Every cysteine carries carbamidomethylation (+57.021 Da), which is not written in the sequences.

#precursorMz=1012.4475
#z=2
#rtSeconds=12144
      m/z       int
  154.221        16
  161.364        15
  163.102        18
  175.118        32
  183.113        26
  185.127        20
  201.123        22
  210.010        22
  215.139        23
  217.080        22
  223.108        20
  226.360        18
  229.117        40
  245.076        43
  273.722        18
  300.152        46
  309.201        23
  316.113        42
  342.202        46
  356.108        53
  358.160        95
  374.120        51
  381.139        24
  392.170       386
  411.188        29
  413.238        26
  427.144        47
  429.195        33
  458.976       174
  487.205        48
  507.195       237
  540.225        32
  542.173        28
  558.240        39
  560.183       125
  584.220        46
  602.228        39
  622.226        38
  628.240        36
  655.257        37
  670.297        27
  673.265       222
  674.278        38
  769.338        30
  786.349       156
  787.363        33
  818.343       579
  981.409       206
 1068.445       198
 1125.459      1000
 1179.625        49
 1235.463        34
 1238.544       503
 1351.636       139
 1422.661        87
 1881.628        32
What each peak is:
* 175.12 = y1 +R
* 392.17 = y3 +GC
* 507.20 = y4 +D
* 622.23 = y5 +D
* 818.34 = y7 +PV
* 981.41 = y8 +Y
* 1068.45 = y9 +S
* 1125.46 = y10 +G
* 1238.54 = y11 +L
* 1351.64 = y12 +L
* 1422.66 = y13 +A
* 229.12 = b2 +LD
* 358.16 = b3 +Q(deam)
* 487.21 = b4 +E
* 602.23 = b5 +D
* 673.27 = b6 +A
* 786.35 = b7 +L
* 584.22 = b5-18
* 655.26 = b6-18
* 201.12 = a2
* 185.13 = AL internal
* 217.08 = DQ(deam)-28 internal
* 245.08 = DQ(deam) internal
* 300.15 = DAL internal
* 316.11 = EDA internal
* 356.11 = DQ(deam)E-18 internal
* 374.12 = DQ(deam)E internal
* 413.24 = DALL internal
* 429.20 = EDAL internal
Interpretation: LDQ(deam)EDALLGSYPVDDGCR - 99%
Elemental formula: C84H130N22O34S; Monoisotopic mass: 2022.8841 Da; Precursor mass error: -1.8 ppm; Backbone bonds with an ion: 14 of 17; Species: Homo sapiens; Observed mass: 2022.880 Da

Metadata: The sample derives from Homo sapiens. The study develops improved snoRNA-based (47snoMEN) vectors for gene knock-down and protein replacement in human cells. SILAC proteomics compared the steady-state proteome of a stable U2OS GFP-SMN1 protein replacement line made with the 47snoMEN vector against the parental U2OS line, in three independent experiments with peptide fractionation. Experimental condition: strain: U2OS; material: whole cell lysate; method: SILAC (light vs heavy arginine), Q Exactive Top10 DDA. The protease used was trypsin. Precursor fragmentation: HCD.